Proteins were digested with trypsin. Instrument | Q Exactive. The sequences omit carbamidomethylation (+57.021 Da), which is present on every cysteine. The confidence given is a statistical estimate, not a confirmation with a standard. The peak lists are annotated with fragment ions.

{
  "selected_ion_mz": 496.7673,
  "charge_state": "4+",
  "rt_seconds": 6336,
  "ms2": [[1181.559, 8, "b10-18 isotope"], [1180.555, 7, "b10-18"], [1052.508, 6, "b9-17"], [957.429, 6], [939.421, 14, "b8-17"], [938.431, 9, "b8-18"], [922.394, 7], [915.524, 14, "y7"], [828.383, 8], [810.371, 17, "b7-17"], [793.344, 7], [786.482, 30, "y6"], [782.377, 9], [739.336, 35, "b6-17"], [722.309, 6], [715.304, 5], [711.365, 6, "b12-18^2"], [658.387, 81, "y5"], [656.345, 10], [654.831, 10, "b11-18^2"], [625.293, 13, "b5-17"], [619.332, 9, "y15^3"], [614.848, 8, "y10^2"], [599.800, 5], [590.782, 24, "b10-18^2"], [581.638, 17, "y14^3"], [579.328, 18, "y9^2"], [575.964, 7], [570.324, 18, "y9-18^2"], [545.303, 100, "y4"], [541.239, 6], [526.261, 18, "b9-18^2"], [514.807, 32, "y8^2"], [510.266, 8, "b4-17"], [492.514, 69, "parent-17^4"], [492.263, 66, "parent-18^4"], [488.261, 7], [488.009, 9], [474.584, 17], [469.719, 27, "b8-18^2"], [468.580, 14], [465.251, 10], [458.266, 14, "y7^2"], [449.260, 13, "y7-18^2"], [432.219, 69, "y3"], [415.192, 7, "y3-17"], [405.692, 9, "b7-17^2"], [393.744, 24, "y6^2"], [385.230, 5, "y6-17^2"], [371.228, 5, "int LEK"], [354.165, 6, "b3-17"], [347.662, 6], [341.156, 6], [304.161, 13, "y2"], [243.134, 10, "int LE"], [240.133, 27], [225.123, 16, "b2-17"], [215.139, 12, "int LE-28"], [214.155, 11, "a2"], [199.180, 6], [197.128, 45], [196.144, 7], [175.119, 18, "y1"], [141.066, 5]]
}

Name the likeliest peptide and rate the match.
QLERDNAELEKLIQER, probability 99%

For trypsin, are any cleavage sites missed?
The number of missed sites is 2: after R4 and K11.

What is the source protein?
Keratin, type I cuticular Ha4 (KRT34, O76011, Homo sapiens), residues 76 to 91.

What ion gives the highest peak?
For m/z 545.303, the assignment is y4: the last 4 residues (IQER), charge 1+.